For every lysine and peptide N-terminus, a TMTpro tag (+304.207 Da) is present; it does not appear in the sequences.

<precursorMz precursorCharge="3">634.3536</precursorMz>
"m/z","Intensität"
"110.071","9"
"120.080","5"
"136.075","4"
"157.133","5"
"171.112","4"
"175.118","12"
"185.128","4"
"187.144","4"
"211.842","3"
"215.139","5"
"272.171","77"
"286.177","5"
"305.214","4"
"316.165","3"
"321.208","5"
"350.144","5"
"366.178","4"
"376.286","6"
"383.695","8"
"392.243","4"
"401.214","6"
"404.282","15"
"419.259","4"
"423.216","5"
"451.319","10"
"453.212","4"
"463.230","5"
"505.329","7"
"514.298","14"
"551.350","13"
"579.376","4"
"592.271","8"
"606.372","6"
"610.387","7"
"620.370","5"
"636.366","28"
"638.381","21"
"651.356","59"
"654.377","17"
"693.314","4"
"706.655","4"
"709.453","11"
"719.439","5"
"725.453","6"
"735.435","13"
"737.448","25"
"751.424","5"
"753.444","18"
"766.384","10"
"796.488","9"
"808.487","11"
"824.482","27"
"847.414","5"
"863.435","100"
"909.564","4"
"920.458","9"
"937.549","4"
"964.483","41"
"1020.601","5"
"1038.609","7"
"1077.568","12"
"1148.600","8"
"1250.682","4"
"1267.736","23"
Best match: no reliable match

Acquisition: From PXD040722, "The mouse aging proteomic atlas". Material from Mus musculus was analysed. Experimental condition: strain: C57BL/6J; genotype: wild type; mixed in run: ages 6, 15, 24 and 30 months. The digesting enzyme was trypsin. The instrument used was Orbitrap Fusion Lumos.